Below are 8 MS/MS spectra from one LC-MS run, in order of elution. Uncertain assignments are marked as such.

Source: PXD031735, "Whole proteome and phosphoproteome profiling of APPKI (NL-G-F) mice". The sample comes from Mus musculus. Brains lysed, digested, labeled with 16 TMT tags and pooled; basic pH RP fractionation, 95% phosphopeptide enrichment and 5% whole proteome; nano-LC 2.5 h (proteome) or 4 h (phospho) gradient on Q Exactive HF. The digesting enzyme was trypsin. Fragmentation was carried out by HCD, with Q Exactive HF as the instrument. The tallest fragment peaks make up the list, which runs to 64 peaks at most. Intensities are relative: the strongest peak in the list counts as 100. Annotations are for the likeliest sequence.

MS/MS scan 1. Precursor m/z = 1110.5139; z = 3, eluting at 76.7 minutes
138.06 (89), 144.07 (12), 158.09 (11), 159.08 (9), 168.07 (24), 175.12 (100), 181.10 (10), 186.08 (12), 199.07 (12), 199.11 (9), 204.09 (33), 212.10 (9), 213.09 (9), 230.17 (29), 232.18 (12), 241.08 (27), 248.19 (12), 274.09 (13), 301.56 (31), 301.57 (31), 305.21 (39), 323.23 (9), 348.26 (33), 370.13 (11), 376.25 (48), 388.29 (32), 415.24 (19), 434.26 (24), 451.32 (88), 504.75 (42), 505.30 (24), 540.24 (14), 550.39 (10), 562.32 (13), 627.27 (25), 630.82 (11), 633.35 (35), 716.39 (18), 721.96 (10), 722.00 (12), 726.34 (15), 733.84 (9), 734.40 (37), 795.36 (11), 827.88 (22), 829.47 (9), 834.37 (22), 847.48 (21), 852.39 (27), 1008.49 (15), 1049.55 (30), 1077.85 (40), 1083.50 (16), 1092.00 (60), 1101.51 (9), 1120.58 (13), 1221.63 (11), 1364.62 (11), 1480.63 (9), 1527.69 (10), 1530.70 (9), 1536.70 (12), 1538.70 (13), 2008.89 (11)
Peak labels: 158.09: y1-17; 159.08: internal TG; 175.12: y1; 305.21: cleaved tag; 348.26: a1; 376.25: b1; 504.75: y9-98^2; 505.30: b2; 540.24: y4; 562.32: b3; 627.27: y5; 633.35: b4; 716.39: b5-18; 726.34: y6; 733.84: y14-98^2; 734.40: b5; 795.36: y7-98; 827.88: y16-98^2; 829.47: b6-18; 847.48: b6; 852.39: y8-98; 1008.49: y9-98; 1049.55: b8; 1077.85: parent-98^3; 1092.00: y22-98^2; 1120.58: b9; 1221.63: b10
Suggested sequence: (+304.21)-AEGATLSN(+0.98)ATGAVESTSQAGDRGS(+79.97)VSSYDR - 90%
Protein match: Protein kinase C and casein kinase substrate in neurons protein 1 (Pacsin1, Q61644); Order not fixed by the main ion series: S7-N8, G11-S24, S27-D29

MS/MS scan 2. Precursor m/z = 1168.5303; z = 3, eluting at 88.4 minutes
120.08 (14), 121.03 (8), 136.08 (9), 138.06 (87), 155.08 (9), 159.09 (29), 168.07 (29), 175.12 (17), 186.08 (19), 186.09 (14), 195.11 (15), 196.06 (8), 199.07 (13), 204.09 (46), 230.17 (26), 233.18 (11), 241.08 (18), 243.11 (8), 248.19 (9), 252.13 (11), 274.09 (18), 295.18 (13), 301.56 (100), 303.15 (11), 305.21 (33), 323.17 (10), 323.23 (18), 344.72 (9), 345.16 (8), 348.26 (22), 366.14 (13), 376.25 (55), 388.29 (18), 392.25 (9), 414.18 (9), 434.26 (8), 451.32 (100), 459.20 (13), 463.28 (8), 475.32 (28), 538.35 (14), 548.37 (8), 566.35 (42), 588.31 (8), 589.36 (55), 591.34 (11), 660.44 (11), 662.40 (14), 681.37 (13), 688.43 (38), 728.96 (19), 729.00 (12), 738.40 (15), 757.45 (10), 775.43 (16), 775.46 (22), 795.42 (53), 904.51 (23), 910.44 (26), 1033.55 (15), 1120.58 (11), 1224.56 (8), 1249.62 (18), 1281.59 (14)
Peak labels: 120.08: imm. F; 159.09: imm. W; 186.09: internal QG; 243.11: internal QGG; 305.21: cleaved tag; 348.26: a1; 376.25: b1; 451.32: y1; 475.32: b2; 566.35: y2; 589.36: b3; 660.44: a4; 681.37: y3; 688.43: b4; 738.40: y4; 757.45: b5-18; 775.46: b5; 795.42: y5; 904.51: b6; 910.44: y6; 1033.55: b7; 1120.58: b8; 1224.56: y9; 1249.62: b9; 1281.59: y10
Suggested sequence: (+304.21)-AVNVSEESEWTENS(+79.97)FQGGQEDGGDDK(+304.21) as its M+1 isotope - 45%; or (+304.21)-AVNVSEESEWT(+79.97)ENSFQGGQEDGGDDK(+304.21) as its M+1 isotope - 40%
The peaks do not settle the modification site.
Protein match: Protein phosphatase 1E (Ppm1e, Q80TL0)

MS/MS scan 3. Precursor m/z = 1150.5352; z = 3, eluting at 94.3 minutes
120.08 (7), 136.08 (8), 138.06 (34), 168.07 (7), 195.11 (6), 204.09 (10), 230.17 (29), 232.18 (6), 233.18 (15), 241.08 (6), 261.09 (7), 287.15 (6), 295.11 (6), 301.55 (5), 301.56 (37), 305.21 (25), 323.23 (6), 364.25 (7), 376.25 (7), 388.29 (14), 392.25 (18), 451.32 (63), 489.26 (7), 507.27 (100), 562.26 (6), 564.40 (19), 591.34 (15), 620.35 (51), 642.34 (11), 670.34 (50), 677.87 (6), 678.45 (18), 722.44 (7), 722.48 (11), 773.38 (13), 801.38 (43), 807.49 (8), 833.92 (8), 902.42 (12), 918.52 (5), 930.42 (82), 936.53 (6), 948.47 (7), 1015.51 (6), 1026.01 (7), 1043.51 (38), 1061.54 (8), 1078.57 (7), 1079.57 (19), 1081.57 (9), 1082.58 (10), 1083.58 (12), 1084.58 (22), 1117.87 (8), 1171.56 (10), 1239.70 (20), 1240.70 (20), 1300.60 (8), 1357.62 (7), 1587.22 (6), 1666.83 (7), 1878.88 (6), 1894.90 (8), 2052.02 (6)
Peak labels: 120.08: imm. F; 136.08: imm. Y; 261.09: internal ME; 295.11: internal YM; 305.21: cleaved tag; 364.25: a1; 392.25: b1; 451.32: y1; 489.26: b2-18; 507.27: b2; 562.26: internal FREE; 564.40: y2; 620.35: y7^2; 642.34: a3; 670.34: b3; 677.87: y8^2; 678.45: y3; 773.38: a4; 801.38: b4; 807.49: y4; 833.92: y11-98^2; 902.42: a5; 918.52: y5-18; 930.42: b5; 936.53: y5; 1015.51: a6; 1026.01: y15-98^2; 1043.51: b6; 1171.56: b7; 1239.70: y7; 1240.70: y7 M+1; 1300.60: b8; 1357.62: b9; 1666.83: y11-98
Suggested sequence: (+304.21)-SDYMEIQEGVNNS(+79.97)NEDFREENLK(+304.21) as its M+1 isotope - 90%; or (+304.21)-SDYMEIQEGVNN(+0.98)S(+79.97)NEDFREENLK(+304.21) - 5%
The extra dalton could be deamidation or an isotope peak.
Protein match: Potassium voltage-gated channel subfamily A member 2 (Kcna2, P63141); Order not fixed by the main ion series: V10-E15, F17-R18

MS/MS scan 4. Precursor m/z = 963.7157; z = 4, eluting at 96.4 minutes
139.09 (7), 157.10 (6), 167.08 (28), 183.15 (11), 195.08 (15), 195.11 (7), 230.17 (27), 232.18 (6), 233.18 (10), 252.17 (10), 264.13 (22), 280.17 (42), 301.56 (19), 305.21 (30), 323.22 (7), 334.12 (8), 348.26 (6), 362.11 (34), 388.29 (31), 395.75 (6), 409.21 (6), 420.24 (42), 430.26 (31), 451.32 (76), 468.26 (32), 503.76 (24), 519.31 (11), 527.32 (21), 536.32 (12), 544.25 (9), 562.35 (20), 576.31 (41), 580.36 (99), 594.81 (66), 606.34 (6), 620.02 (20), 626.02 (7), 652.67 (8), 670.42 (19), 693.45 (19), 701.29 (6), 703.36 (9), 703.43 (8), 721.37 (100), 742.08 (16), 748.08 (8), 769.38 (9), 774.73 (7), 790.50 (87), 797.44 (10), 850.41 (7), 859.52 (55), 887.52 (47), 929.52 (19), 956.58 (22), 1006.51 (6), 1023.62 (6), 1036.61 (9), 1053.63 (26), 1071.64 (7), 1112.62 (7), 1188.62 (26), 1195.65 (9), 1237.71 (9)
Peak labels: 305.21: cleaved tag; 420.24: b1; 451.32: y1; 519.31: b2; 562.35: y2-18; 580.36: y2; 859.52: b5
Suggested sequence: (+304.21)-DVVLQWGEMPTS(+79.97)VAYIRSNQT(+79.97)MGWGEK(+304.21) as its M+1 isotope - 10%; or (+304.21)-DVVLQWGEMPTSVAYIRS(+79.97)NQT(+79.97)MGWGEK(+304.21) as its M+1 isotope - 10%; or (+304.21)-DVVLQWGEMPTS(+79.97)VAYIRS(+79.97)NQTMGWGEK(+304.21) as its M+1 isotope - 5%; or (+304.21)-DVVLQWGEMPT(+79.97)SVAYIRSNQT(+79.97)MGWGEK(+304.21) as its M+1 isotope - 5%
The peaks do not settle the modification site.

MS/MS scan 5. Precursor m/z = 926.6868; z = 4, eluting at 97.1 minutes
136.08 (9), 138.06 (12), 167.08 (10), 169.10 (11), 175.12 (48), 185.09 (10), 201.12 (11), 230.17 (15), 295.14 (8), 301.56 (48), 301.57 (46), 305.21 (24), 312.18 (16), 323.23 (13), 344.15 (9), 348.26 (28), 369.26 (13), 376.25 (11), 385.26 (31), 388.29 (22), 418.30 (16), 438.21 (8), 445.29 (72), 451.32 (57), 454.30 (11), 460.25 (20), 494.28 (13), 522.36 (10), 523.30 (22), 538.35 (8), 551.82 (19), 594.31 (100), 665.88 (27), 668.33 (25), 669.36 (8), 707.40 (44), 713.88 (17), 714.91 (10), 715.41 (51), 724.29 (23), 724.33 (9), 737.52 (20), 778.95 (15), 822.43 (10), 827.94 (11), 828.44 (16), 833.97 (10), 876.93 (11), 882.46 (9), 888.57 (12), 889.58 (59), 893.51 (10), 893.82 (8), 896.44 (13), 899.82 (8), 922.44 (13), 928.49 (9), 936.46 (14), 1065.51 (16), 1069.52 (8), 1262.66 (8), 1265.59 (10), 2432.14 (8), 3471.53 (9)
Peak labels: 175.12: y1; 305.21: cleaved tag; 312.18: y2; 344.15: internal DID; 369.26: b1^2; 494.28: b3-98^2; 594.31: y5; 707.40: y6; 713.88: b8-98^2; 737.52: b1; 822.43: y7; 827.94: b10-98^2; 828.44: b10-98^2 M+1; 876.93: b10^2; 936.46: y8; 1065.51: y9; 1265.59: y11
Suggested sequence: (+304.21)-K(+304.21)S(+79.97)T(+79.97)PPSSAIDIDATGLDAEENDIPANHR as its M+1 isotope - 35%; or (+304.21)-K(+304.21)ST(+79.97)PPSS(+79.97)AIDIDATGLDAEENDIPANHR as its M+1 isotope - 25%; or (+304.21)-K(+304.21)ST(+79.97)PPS(+79.97)SAIDIDATGLDAEENDIPANHR as its M+1 isotope - 25%
The peaks do not settle the modification site.
Protein match: Voltage-dependent L-type calcium channel subunit beta-2 (Cacnb2, Q8CC27)

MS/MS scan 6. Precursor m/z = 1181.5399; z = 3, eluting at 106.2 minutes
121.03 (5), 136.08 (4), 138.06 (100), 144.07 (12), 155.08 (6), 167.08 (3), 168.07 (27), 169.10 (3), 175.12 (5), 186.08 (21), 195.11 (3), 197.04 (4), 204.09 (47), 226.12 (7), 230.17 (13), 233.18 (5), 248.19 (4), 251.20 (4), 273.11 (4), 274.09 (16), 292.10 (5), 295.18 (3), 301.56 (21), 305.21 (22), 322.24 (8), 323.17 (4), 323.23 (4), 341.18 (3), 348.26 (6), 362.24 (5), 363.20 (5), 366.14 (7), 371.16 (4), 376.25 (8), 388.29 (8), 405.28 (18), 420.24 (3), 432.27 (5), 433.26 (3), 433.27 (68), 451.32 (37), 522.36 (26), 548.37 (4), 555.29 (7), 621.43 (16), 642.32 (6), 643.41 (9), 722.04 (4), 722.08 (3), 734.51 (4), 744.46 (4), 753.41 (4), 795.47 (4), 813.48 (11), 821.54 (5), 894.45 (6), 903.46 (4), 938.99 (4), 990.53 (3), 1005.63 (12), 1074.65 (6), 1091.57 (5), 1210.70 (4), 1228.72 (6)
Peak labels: 305.21: cleaved tag; 341.18: internal SVPG; 405.28: a1; 433.27: b1; 451.32: y1; 522.36: y2; 621.43: y3; 643.41: b3; 734.51: y4; 744.46: b4; 813.48: b5-98; 821.54: y5; 1005.63: y7; 1074.65: y8-98; 1228.72: y10-98
Suggested sequence: (+304.21)-QPLTS(+79.97)PGS(+79.97)VSS(+79.97)SRDSSVPGS(+79.97)PSSIVAK(+304.21) - 30%; or (+304.21)-QPLTS(+79.97)PGS(+79.97)VS(+79.97)SSRDSSVPGS(+79.97)PSSIVAK(+304.21) - 25%; or (+304.21)-QPLTS(+79.97)PGSVS(+79.97)S(+79.97)SRDSSVPGS(+79.97)PSSIVAK(+304.21) - 20%
The peaks do not settle the modification site.

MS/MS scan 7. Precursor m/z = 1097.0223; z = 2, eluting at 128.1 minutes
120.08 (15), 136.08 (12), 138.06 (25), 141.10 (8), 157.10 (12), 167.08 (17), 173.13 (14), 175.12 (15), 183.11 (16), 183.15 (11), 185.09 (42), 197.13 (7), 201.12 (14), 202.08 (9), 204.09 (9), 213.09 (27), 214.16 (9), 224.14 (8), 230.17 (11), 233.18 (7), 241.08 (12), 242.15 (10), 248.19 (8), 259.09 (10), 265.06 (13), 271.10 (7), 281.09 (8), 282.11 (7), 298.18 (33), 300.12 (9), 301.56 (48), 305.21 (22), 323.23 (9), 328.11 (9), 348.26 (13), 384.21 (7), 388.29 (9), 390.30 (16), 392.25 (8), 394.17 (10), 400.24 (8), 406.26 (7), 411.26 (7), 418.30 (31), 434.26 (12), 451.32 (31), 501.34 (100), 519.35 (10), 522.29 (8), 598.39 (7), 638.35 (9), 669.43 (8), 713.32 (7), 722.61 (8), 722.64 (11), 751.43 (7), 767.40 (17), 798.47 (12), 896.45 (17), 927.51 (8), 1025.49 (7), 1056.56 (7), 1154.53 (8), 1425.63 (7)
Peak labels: 185.09: y2-98; 265.06: y2-18; 298.18: y3-98; 305.21: cleaved tag; 390.30: a1; 394.17: internal LLS(+79.97); 411.26: y4-98; 418.30: b1; 501.34: b2-98; 598.39: b3-98; 669.43: b4-98; 767.40: b4; 798.47: b5-98; 896.45: b5; 927.51: b6-98; 1025.49: b6; 1056.56: b7-98; 1154.53: b7
Suggested sequence: (+304.21)-LT(+79.97)PAEEESNSLQLLS(+79.97)P as its M+1 isotope - 85%
Protein match: Metaxin (Mtx3, D3YTP3); Order not fixed by the main ion series: T2-A4, S8-P16

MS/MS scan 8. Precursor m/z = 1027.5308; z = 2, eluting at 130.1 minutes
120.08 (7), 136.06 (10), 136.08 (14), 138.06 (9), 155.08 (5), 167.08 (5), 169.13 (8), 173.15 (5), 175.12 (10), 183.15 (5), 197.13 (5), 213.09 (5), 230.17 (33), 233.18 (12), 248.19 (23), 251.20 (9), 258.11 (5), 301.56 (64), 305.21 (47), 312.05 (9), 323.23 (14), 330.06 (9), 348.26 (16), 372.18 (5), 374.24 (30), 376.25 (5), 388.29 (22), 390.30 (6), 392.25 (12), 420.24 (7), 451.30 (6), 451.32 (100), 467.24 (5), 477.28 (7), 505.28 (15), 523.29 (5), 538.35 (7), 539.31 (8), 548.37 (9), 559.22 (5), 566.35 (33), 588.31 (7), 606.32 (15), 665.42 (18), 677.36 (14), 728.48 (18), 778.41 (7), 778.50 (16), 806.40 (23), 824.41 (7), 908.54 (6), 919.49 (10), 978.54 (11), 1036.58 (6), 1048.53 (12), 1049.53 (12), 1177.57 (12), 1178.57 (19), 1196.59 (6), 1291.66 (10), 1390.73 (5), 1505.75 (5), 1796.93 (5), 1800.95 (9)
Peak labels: 305.21: cleaved tag; 372.18: internal ELE; 392.25: b1; 451.32: y1; 505.28: b2-18; 523.29: b2; 566.35: y2; 606.32: b3-98; 665.42: y3; 677.36: b4-98; 778.50: y4; 806.40: b5-98; 919.49: b6-98; 1036.58: y6; 1048.53: b7-98; 1049.53: b7-98 M+1; 1177.57: b8-98; 1178.57: b8-98 M+1
Suggested sequence: (+304.21)-SMT(+79.97)AELEELVDK(+304.21) as its M+1 isotope - 98%
Order not fixed by the main ion series: T3-L6